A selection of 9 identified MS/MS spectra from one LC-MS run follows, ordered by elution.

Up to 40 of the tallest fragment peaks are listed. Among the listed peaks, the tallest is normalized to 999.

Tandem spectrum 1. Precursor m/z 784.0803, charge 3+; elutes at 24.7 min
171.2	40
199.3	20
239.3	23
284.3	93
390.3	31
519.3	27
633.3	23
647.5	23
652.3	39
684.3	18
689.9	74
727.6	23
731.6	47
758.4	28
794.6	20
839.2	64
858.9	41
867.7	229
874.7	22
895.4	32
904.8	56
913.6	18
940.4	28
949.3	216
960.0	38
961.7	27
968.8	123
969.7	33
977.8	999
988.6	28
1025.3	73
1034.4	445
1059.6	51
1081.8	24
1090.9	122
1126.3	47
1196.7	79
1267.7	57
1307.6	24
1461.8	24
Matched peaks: y_4+ (390.3), y_5+ (519.3), y_6+ (647.5), y_8+ (874.7), y_9+ (988.6), y_10+ (1059.6), y_11+ (1196.7), y_12+ (1267.7), y_14+ (1461.8), y_14++ (731.6), y_16++ (839.2), y_17++ (867.7), y_18++ (949.3), y_19++ (977.8), y_20++ (1034.4), y_20+++ (689.9), y_21++ (1090.9), y_22++ (1126.3), b_2+ (171.2), b_3+ (284.3), y_19-H2O++ (968.8), y_21-H2O++ (1081.8)
Putative peptide: VAIIGYGSQGHAHANNLKESGVK
Posterior probability: 99%
Formula: C102H164N32O32
Observed mass: 2349.219 Da

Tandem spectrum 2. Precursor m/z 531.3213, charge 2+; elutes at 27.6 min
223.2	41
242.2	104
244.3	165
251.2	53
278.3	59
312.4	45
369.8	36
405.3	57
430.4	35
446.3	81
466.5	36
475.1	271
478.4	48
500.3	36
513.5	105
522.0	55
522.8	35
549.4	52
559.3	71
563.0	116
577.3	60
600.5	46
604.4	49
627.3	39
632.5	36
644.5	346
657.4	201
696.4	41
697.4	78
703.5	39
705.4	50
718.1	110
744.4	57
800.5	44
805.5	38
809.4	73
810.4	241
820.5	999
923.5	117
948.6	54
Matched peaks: y_2+ (244.3), y_4+ (430.4), y_6+ (600.5), y_7+ (657.4), y_8+ (820.5), y_9+ (948.6), y_9++ (475.1), b_2+ (242.2), b_3+ (405.3), b_6+ (632.5), b_8-H2O+ (800.5)
Putative peptide: LKYGGISVPK
Posterior probability: 95%
Formula: C50H84N12O13
Observed mass: 1060.628 Da

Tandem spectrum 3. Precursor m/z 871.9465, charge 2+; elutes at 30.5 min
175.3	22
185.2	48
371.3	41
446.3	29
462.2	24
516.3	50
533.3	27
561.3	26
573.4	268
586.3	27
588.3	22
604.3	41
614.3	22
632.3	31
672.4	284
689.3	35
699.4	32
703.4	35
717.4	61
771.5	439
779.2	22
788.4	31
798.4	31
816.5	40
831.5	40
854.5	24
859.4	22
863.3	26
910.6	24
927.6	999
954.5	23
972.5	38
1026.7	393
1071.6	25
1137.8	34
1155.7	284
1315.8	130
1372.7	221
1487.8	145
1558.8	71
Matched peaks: y_1+ (175.3), y_6+ (516.3), y_7+ (573.4), y_8+ (672.4), y_9+ (771.5), y_11+ (927.6), y_12+ (1026.7), y_13+ (1155.7), y_14+ (1315.8), y_15+ (1372.7), y_16+ (1487.8), y_17+ (1558.8), b_2+ (185.2), b_4+ (371.3), b_6+ (588.3), b_7+ (717.4), b_8+ (816.5), b_10+ (972.5), b_11+ (1071.6), y_11-NH3+ (910.6), y_13-H2O+ (1137.8), b_7-H2O+ (699.4), b_8-H2O+ (798.4), b_10-H2O+ (954.5), a_7+ (689.3), a_8+ (788.4)
Putative peptide: LAADGC[Carbamidomethyl]EVGVVVGGGGVAR
Posterior probability: 99%
Formula: C72H123N23O25S
Observed mass: 1741.878 Da

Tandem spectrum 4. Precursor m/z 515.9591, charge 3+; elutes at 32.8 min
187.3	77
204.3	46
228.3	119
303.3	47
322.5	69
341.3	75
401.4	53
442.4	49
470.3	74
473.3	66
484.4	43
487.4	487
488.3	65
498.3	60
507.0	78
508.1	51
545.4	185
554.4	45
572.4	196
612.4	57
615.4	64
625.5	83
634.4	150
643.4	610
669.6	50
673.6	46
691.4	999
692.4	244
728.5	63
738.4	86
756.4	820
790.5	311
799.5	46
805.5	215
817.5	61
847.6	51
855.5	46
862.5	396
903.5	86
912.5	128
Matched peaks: y_2+ (204.3), y_3+ (303.3), y_5+ (487.4), y_6+ (634.4), y_7+ (691.4), y_8+ (790.5), y_9+ (903.5), b_5+ (473.3), b_6+ (572.4), b_7+ (643.4), b_8+ (756.4), b_9+ (855.5), b_10+ (912.5), y_5-NH3+ (470.3), b_5-H2O++ (228.3), b_6-H2O+ (554.4), b_7-H2O+ (625.5), b_8-H2O+ (738.4), y_5+ M+1 (488.3), y_7+ M+1 (692.4)
Putative peptide: KGDATVALVGFPSVGK
Posterior probability: 99%
Formula: C70H116N18O21
Observed mass: 1544.855 Da

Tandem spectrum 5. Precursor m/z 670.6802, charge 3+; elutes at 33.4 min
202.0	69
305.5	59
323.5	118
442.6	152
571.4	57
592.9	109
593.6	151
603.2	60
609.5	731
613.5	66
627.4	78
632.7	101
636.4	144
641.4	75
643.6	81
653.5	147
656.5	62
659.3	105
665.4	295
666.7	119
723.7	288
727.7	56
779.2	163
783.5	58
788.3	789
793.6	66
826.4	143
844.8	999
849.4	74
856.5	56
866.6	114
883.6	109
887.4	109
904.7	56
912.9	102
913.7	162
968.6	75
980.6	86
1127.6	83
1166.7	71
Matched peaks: y_8+ (883.6), y_8++ (442.6), y_11++ (592.9), y_12++ (666.7), y_13++ (723.7), y_14++ (788.3), y_15++ (844.8), y_16++ (912.9), y_17+++ (632.7), b_7+ (826.4), b_9+ (980.6), b_10+ (1127.6), y_6-NH3+ (656.5), y_8-NH3+ (866.6), y_11-H2O+ (1166.7), y_14-H2O++ (779.2)
Putative peptide: NAHLENFPGFPLGVDARR
Posterior probability: 99%
Formula: C90H136N28O25
Observed mass: 2009.019 Da

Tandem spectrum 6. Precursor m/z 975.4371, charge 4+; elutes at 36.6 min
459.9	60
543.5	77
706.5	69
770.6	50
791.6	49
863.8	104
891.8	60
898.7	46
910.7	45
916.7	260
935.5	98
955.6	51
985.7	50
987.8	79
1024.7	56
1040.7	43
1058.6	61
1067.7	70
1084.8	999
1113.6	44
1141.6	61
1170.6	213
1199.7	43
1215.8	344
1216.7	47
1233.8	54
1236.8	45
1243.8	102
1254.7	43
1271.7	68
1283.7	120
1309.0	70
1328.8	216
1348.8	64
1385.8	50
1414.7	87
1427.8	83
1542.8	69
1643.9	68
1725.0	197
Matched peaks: y_5+ (706.5), y_7+ (916.7), y_9+ (1084.8), y_10+ (1215.8), y_11+ (1328.8), y_12+ (1427.8), y_13+ (1542.8), y_14+ (1643.9), y_23+++ (910.7), b_10+ (985.7), b_11+ (1113.6), b_12+ (1170.6), b_13+ (1283.7), b_14+ (1414.7), b_17++ (891.8), b_23++ (1236.8), y_9-NH3+ (1067.7), y_10+ M+1 (1216.7)
Putative peptide: SKPEDQGAGDQGLMFGYAC[Carbamidomethyl]NETDVLMPAPIC[Carbamidomethyl]YAHR
Posterior probability: 90%
Formula: C166H252N46O55S4
Observed mass: 3897.719 Da

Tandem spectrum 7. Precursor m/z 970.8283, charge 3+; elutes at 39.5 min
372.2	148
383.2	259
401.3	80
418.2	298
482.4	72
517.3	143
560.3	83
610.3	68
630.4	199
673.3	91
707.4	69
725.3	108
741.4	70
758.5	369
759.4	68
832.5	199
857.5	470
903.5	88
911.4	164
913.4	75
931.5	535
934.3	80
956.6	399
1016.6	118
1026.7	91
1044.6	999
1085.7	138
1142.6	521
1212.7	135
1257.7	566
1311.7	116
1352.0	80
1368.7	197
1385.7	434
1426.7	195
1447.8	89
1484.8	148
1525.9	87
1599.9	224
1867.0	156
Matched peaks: y_4+ (418.2), y_5+ (517.3), y_6+ (630.4), y_7+ (758.5), y_8+ (857.5), y_9+ (956.6), y_10+ (1085.7), y_11+ (1142.6), y_12+ (1257.7), y_13+ (1385.7), y_14+ (1484.8), y_15+ (1599.9), y_18+ (1867.0), y_18++ (934.3), b_3+ (372.2), b_7+ (832.5), b_8+ (931.5), b_9+ (1044.6), b_11+ (1212.7), b_12+ (1311.7), b_13+ (1426.7), b_14+ (1525.9), y_4-NH3+ (401.3), y_7-NH3+ (741.4), a_8+ (903.5), a_9+ (1016.6), b_26++ or y_13-NH3+ (1368.7), y_7+ M+1 (759.4)
Putative peptide: SHFPSFEVIPAVDVQDGEVVQLVGGER
Posterior probability: 99%
Formula: C130H200N34O42
Observed mass: 2909.463 Da

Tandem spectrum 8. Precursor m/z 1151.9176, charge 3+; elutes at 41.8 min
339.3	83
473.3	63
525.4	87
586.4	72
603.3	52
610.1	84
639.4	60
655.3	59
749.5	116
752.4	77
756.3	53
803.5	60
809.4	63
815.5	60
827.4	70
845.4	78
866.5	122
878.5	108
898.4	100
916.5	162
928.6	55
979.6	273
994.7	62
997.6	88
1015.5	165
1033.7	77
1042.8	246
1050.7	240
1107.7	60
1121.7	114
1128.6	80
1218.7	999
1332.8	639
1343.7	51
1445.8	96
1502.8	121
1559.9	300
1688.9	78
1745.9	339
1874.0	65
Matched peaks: y_4+ (473.3), y_5+ (586.4), y_6+ (749.5), y_7+ (878.5), y_8+ (979.6), y_9+ (1050.7), y_10+ (1121.7), y_11+ (1218.7), y_11++ (610.1), y_12+ (1332.8), y_13+ (1445.8), y_14+ (1502.8), y_15+ (1559.9), y_16+ (1688.9), y_17+ (1745.9), y_18+ (1874.0), y_20++ (1042.8), b_8+ (845.4), b_9+ (916.5), b_10+ (1015.5), b_11+ (1128.6), y_18-H2O++ (928.6), b_6-H2O+ (655.3), b_7-H2O+ (756.3), b_8-H2O+ (827.4), b_9-H2O+ (898.4), b_10-H2O+ (997.6)
Putative peptide: EAIDDETAAVILEPLQGEGGINPAATEYLQAVR
Posterior probability: 99%
Formula: C150H241N39O54
Observed mass: 3452.731 Da

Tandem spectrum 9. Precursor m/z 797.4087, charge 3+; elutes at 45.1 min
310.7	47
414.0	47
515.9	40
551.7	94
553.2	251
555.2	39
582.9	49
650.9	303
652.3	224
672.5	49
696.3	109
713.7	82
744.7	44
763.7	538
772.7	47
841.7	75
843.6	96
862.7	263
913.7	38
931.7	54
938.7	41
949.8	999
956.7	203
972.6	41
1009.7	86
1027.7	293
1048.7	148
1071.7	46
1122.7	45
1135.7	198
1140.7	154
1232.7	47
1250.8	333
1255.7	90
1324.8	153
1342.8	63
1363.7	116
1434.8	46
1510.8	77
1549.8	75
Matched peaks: y_6+ (763.7), y_7+ (862.7), y_8+ (949.8), y_9+ (1048.7), y_10+ (1135.7), y_11+ (1250.8), y_12+ (1363.7), y_13+ (1434.8), y_14+ (1549.8), b_8+ (713.7), b_9+ (841.7), b_10+ (956.7), b_11+ (1027.7), b_12+ (1140.7), b_13+ (1255.7), b_14+ (1342.8), y_8-H2O+ (931.7), y_11-H2O+ (1232.7), b_10-H2O+ (938.7), b_11-H2O+ (1009.7), b_14-H2O+ (1324.8), b_16-H2O+ (1510.8)
Putative peptide: AIVGASTLQDALDSVSVLVDEC[Carbamidomethyl]K
Posterior probability: 90%
Formula: C101H172N26O38S
Observed mass: 2389.204 Da

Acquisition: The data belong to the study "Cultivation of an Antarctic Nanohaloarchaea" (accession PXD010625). Cell pellet bead-beaten in RIPA buffer; proteins separated on 3-8% Tris-acetate gel, silver-stained, sliced by size range, reduced, alkylated, trypsin-digested in gel; nanoLC-MS/MS on Orbitrap Fusion Lumos. Experimental condition: run type: fraction series; organism: Candidatus Nanohaloarchaeum antarcticus with Halorubrum lacusprofundi (enrichment co-culture); material: cells (whole cell protein extract); extract: SDS-PAGE gel slice, in-gel trypsin digest; fraction: gel slice below 52 kDa. Digest: trypsin. The instrument in this experiment was Orbitrap Fusion Lumos. The fragment scans are low resolution (about ±0.5 m/z).